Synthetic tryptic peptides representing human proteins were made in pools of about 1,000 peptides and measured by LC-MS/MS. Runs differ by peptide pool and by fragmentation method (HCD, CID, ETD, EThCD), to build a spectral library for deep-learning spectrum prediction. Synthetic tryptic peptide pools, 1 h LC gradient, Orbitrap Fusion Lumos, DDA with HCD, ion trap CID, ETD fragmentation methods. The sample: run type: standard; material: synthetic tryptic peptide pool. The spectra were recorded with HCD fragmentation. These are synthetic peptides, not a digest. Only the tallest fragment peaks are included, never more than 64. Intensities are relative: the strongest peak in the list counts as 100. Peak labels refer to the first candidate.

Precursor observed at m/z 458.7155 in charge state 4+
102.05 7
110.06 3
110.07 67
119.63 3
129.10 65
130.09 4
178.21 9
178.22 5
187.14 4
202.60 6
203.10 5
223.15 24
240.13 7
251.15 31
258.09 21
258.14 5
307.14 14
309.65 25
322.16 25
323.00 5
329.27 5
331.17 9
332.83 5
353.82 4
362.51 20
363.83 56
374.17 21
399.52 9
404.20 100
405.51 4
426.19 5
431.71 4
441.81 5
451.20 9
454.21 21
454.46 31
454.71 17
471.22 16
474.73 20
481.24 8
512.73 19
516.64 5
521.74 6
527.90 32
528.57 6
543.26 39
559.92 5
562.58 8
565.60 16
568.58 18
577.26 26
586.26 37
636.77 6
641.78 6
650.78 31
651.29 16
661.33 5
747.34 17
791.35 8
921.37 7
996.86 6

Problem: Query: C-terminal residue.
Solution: K (lysine).

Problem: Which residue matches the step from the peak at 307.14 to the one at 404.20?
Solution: With a residue mass of 97.05, proline (P) matches the gap of 97.06.

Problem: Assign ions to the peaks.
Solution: 102.05 = immonium E; 110.07 = immonium H; 129.10 = y1-H2O; 130.09 = y1-NH3; 202.60 = y3(2+); 223.15 = a2; 251.15 = b2; 258.09 = internal-PC[Carbamidomethyl]; 258.14 = y4-NH3(2+); 307.14 = y2; 309.65 = b5(2+); 322.16 = y5-H2O(2+); 331.17 = y5(2+); 362.51 = y9(3+); 374.17 = b6(2+); 404.20 = y3; 405.51 = y10(3+); 451.20 = y11(3+); 454.21 = p-H2O(4+); 454.46 = p-NH3(4+); 454.71 = p-NH3(4+)+i; 471.22 = b8(2+); 474.73 = y8(2+); 481.24 = b4; 512.73 = b9-H2O(2+); 521.74 = b9(2+); 527.90 = y13(3+); 543.26 = y9(2+); 562.58 = b14(3+); 565.60 = y14(3+); 577.26 = b10-H2O(2+); 586.26 = b10(2+); 641.78 = b11-H2O(2+); 650.78 = b11(2+); 651.29 = b11(2+)+i; 661.33 = y5; 747.34 = b6; 791.35 = y13(2+)

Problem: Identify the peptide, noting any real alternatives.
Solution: HLTEHEHGTEEKPC[Carbamidomethyl]K
Estimated probability: 99%

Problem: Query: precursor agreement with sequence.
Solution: Error in ppm: +0.5 (calculated m/z 458.7153).

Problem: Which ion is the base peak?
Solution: m/z 404.20: y3, the last 3 residues (PCK), charge 1+.

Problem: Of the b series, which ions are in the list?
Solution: b2, b4, b5, b6, b8, b9, b10, b11 and b14.

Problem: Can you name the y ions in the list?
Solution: y2, y3, y5, y8, y9, y10, y11, y13 and y14.